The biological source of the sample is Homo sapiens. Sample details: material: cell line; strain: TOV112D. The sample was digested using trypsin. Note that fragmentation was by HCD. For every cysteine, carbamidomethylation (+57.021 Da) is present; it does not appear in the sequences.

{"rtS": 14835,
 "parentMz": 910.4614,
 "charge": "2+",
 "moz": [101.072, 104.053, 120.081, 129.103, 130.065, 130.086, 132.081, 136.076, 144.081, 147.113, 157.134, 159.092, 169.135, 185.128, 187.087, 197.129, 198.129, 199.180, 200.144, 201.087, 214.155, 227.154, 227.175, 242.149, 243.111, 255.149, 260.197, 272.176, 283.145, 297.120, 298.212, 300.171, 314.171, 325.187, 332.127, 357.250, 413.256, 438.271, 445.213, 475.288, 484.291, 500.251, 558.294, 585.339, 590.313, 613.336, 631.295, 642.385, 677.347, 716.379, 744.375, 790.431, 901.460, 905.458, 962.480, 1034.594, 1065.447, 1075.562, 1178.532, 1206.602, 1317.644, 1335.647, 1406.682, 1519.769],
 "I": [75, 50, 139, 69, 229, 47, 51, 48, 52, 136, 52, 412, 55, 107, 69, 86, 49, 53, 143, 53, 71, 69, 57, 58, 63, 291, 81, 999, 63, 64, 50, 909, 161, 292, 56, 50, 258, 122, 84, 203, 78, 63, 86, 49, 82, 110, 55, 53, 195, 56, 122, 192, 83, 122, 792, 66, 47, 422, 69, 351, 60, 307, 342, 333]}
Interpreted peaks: imm(Q) 101.072, imm(M) 104.053, y1-H2O 129.103, y1-NH3 130.086, y1 147.113, internal-LA-CO 157.134, imm(W) 159.092, internal-LA 185.128, internal-LL-CO 199.180, internal-AE 201.087, internal-QL-CO 214.155, internal-LL 227.175, internal-QL 242.149, y2 260.197, a2 272.176, internal-LLA 298.212, b2 300.171, internal-LAE 314.171, internal-AEM 332.127, b3 413.256, internal-LAEM 445.213, y4 475.288, b4 484.291, a5 585.339, y5 590.313, b5 613.336, y6 677.347, a6 716.379, b6 744.375, y7 790.431, precursor-NH3^2 901.460, y8 905.458, y9 962.480, y10 1075.562, y11 1206.602, y12-H2O 1317.644, y12 1335.647, y13 1406.682, y14 1519.769
Sequences that fit:
- WLLAEMLGDLSDSQLK isolated at M+1 [90%]
PTMs: none | Chemical formula: C81H131N19O26S | Monoisotopic mass: 1817.9233 Da | Intensity explained: 76% | Bonds covered: 13 of 15